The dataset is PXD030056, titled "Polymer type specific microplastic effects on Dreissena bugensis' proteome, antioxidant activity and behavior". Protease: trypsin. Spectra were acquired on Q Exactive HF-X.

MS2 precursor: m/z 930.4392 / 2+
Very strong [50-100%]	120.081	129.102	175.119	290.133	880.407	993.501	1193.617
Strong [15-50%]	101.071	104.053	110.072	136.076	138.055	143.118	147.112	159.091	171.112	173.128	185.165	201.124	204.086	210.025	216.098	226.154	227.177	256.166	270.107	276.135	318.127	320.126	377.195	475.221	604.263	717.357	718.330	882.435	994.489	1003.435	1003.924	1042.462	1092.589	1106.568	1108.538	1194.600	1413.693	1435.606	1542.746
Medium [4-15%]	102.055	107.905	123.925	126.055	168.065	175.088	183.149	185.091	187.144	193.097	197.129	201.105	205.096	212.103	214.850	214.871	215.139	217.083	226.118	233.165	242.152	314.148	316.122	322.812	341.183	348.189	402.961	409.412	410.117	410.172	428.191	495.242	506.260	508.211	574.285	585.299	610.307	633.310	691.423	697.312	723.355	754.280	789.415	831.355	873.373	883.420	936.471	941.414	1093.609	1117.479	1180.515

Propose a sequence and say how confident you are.
MWEGYSLLYIEGNER
P(correct): 99%

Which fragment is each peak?
102.055 E immonium
104.053 M immonium
136.076 Y immonium
159.091 W immonium
175.119 y1+
290.133 a2+
318.127 b2+
475.221 y4+
604.263 y5+
717.357 y6+
754.280 b6+
880.407 y7+
993.501 y8+
1106.568 y9+
1193.617 y10+
1413.693 y12+
1542.746 y13+